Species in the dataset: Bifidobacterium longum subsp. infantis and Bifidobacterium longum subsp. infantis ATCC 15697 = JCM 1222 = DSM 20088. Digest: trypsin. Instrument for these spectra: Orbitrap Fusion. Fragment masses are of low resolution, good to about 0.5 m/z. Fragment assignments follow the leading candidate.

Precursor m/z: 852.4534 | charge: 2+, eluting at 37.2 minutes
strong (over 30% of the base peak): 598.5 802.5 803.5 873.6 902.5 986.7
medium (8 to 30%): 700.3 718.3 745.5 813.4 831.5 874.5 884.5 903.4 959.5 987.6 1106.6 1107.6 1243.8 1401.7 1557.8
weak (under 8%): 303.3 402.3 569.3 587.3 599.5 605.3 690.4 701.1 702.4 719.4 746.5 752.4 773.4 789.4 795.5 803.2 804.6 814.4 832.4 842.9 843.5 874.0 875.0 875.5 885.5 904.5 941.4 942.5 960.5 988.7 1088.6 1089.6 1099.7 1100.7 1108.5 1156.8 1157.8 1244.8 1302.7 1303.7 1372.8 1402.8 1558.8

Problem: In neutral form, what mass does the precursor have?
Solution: 1702.892 Da, the result of (m/z minus 1.00728) times 2.

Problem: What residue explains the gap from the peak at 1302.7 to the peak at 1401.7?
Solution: It works out to 99.0, which fits valine (V) (residue mass 99.1).

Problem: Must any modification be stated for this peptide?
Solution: No, none.

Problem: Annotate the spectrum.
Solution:
* 303.3 = y_3 +GVK
* 402.3 = y_4 +V
* 598.5 = y_6 +PV
* 745.5 = y_7 +F
* 802.5 = y_8 +G
* 873.6 = y_9 +A
* 986.7 = y_10 +L
* 1099.7 = y_11 +I
* 1156.8 = y_12 +G
* 1243.8 = y_13 +S
* 1372.8 = y_14 +E
* 752.4 = y_15 2+ +M
* 605.3 = b_6
* 718.3 = b_7 +I
* 831.5 = b_8 +L
* 902.5 = b_9 +A
* 959.5 = b_10 +G
* 1106.6 = b_11 +F
* 1302.7 = b_13 +PV
* 1401.7 = b_14 +V
* 1557.8 = b_16 +GV
* 587.3 = b_6-H2O
* 700.3 = b_7-H2O
* 813.4 = b_8-H2O
* 884.5 = b_9-H2O
* 941.4 = b_10-H2O
* 1088.6 = b_11-H2O
* 690.4 = a_7
* 843.5 = p-H2O 2+
* 599.5 = y_6 M+1
* 701.1 = b_7-H2O M+1
* 719.4 = b_7 M+1
* 746.5 = y_7 M+1
* 832.4 = b_8 M+1
* 903.4 = b_9 M+1
* 960.5 = b_10 M+1
* 987.6 = y_10 M+1
* 1100.7 = y_11 M+1
* 1107.6 = b_11 M+1
* 1157.8 = y_12 M+1
* 1244.8 = y_13 M+1
* 1303.7 = b_13 M+1
* 1402.8 = b_14 M+1
* 1558.8 = b_16 M+1

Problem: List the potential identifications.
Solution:
1. EAMESGILAGFPVVGVK 99%

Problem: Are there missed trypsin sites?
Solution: Zero missed sites.

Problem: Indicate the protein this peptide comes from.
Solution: Elongation factor G (fusA, B7GU47, Bifidobacterium longum), residues 561 to 577.